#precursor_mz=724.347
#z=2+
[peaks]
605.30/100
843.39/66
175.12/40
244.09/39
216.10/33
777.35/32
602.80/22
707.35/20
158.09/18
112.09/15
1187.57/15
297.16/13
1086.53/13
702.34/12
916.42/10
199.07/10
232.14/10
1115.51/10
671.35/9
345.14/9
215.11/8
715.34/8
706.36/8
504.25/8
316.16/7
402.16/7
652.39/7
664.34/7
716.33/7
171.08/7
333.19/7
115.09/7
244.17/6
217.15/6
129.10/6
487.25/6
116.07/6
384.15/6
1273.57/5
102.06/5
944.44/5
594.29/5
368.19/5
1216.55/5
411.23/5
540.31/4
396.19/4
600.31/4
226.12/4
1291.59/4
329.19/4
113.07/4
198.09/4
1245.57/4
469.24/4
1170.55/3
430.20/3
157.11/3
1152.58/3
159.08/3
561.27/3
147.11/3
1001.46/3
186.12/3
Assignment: (cam)-GETGLRGDTGNTGR, moderate, 75%
Assigned peaks: y1 at 175.12, y2 at 232.14, y3 at 333.19, y5 at 504.25, y6 at 605.30, y8 at 777.35, y12^2 at 602.80, b2 at 244.09, b3 at 345.14, b4 at 402.16, b6 at 671.35, b8 at 843.39, b9 at 944.44, b10 at 1001.46, b11 at 1115.51, b12 at 1216.55, b13 at 1273.57, y1-18 at 157.11, y1-17 at 158.09, y2-17 at 215.11, y3-17 at 316.16, y4-17 at 430.20, y9-17 at 916.42, y11-17 at 1086.53, y12-17 at 1187.57, y12-17^2 at 594.29, b4-18 at 384.15, a2 at 216.10, a13 at 1245.57, parent-18^2 at 715.34, int. TG at 159.08, immonium E at 102.06, immonium R-17 at 112.09

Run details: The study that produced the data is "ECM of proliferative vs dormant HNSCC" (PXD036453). Species in the dataset: Homo sapiens and Mus musculus. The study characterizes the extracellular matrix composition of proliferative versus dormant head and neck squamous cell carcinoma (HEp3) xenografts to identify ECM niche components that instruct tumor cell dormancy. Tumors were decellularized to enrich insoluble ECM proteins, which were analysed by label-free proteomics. Sample conditions: strain: HEp3; material: tumor xenograft; health: head and neck squamous cell carcinoma; tumor state: proliferative; extract: decellularized ECM-enriched insoluble fraction. For digestion, trypsin was used. Note that the instrument was LTQ Orbitrap Velos.